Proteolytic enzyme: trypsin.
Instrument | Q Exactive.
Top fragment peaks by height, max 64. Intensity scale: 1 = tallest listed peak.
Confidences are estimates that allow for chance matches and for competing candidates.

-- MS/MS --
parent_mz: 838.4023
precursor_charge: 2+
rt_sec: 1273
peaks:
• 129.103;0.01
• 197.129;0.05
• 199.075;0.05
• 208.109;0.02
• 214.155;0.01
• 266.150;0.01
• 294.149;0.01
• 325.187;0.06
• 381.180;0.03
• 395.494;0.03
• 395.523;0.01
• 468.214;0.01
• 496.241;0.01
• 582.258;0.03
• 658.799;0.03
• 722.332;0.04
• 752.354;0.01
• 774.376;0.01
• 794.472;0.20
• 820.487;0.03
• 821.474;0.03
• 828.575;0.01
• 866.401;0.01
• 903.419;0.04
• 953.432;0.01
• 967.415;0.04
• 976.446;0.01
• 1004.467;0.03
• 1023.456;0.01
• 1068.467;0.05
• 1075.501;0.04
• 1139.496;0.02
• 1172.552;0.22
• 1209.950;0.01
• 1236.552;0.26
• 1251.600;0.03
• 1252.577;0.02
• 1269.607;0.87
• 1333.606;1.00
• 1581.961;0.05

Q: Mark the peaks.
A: {"y2": 294.15, "y3": 381.18, "y4": 468.21, "y5": 582.26, "y8": 967.42, "y9": 1068.47, "y10": 1139.50, "y11": 1236.55, "y12": 1333.61, "y1-18": 129.10, "y7-64": 774.38, "y8-64": 903.42, "y9-64": 1004.47, "y10-64": 1075.50, "y11-64": 1172.55, "y12-64": 1269.61, "y12-17^2": 658.80, "y13-18^2": 722.33, "b2-18": 197.13, "b3-18": 325.19, "PPA internal": 266.15, "PPATE internal": 496.24}

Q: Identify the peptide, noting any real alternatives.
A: ITQPPATEQQNSSM(+15.99)K
Confidence in the match: very strong, 99%
Close rivals: none

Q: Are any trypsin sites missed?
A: None present.